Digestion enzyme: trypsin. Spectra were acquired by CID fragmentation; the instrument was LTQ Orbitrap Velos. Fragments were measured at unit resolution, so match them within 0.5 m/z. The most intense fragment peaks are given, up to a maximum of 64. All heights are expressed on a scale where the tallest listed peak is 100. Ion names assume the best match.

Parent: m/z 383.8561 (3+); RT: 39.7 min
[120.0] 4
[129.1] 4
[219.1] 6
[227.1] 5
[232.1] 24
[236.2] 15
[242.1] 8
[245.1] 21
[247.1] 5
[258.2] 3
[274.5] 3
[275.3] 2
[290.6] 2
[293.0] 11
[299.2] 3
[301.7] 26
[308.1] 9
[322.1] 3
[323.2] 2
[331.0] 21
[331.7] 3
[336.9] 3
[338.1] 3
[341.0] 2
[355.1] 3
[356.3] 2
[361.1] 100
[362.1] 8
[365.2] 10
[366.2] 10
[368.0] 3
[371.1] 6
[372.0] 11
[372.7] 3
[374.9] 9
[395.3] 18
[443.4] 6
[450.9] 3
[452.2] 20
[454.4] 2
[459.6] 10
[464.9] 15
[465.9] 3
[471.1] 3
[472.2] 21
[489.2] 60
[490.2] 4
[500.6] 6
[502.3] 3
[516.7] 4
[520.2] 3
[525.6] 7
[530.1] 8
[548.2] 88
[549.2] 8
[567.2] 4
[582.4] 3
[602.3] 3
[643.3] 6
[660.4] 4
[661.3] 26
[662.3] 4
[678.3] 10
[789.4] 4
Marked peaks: y2 (232.1), y3 (361.1), y4 (489.2), y4^2 (245.1), y5 (602.3), y5^2 (301.7), y6^2 (366.2), y8^2 (452.2), b2 (247.1), b5 (548.2), b6 (661.3), b6^2 (331.0), b7 (789.4), b8^2 (459.6), y4-NH3 (472.2), b5-H2O (530.1), b6-H2O (643.3), a2 (219.1), Imm-F (120.0), y4 13C (490.2), b5 13C (549.2), b6 13C (662.3)
Best match: VFDGELQEGR (very strong, 99%)
Elemental formula: C49H76N14O18
Bonds covered: 6 of 9
Precursor neutral mass: 1148.546 Da
Order not shown by the fragments: V1-F2, D3-G4, G9-R10